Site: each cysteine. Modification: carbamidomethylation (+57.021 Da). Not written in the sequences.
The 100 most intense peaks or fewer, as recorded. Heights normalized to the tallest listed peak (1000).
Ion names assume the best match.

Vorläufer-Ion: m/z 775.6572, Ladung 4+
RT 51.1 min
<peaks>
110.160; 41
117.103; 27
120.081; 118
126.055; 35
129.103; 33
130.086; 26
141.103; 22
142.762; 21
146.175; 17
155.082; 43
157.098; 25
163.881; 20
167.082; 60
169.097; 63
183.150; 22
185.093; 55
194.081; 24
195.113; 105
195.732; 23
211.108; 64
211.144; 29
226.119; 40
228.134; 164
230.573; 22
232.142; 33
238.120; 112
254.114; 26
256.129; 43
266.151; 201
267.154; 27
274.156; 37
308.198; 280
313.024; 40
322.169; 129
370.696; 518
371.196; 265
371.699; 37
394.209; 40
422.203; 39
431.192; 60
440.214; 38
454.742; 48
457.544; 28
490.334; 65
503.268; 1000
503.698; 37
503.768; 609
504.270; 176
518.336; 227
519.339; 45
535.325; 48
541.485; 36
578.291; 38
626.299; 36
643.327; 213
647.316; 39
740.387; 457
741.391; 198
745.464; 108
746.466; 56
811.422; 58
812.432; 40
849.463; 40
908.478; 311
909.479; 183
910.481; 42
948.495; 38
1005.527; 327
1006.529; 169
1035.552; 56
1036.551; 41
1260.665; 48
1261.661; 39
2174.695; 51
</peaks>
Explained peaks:
232.142: y2+
643.327: y5+
322.169: y5++
740.387: y6+
370.696: y6++
811.422: y7+
908.478: y8+
454.742: y8++
1005.527: y9+
503.268: y9++
1260.665: y12+
228.134: b2+
535.325: b5+
745.464: b7+
626.299: y5-NH3+
211.108: b2-NH3+
141.103: internal PA-CO
155.082: internal PG
157.098: internal SP-CO
167.082: internal SP-H2O
169.097: internal PA
183.150: internal PL-CO
185.093: internal SP
195.113: internal PP
211.144: internal PL
226.119: internal QP
238.120: internal SPA-H2O
256.129: internal SPA
266.151: internal PAP
308.198: internal PPL
394.209: internal PAGPA
431.192: internal PGFE
440.214: internal PSPSA
518.336: internal PPLPL
120.081: F immonium
267.154: internal PAP isotope
371.196: y6++ isotope
371.699: y6++ 2nd isotope
503.768: y9++ isotope
504.270: y9++ 2nd isotope
519.339: internal PPLPL isotope
741.391: y6+ isotope
746.466: b7+ isotope
812.432: y7+ isotope
909.479: y8+ isotope
910.481: y8+ 2nd isotope
1006.529: y9+ isotope
1261.661: y12+ isotope
Leading candidate: VQPPLPLPGFESPAGPAPSPSAPPAPPWQGR
Reliability: 90%
Mods: none | Calculated monoisotopic mass: 3098.5978 Da | Share of listed intensity explained: 89% | Backbone bonds with an ion: 10 of 30 | Neutral mass: 3098.600 Da | Stretches of unproven order: V1-Q2, P3-L5, P6-L7, P8-S19, P20-A22, P27-Q29, G30-R31

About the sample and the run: Sample source (organism): Homo sapiens. Fragment ions were generated by HCD.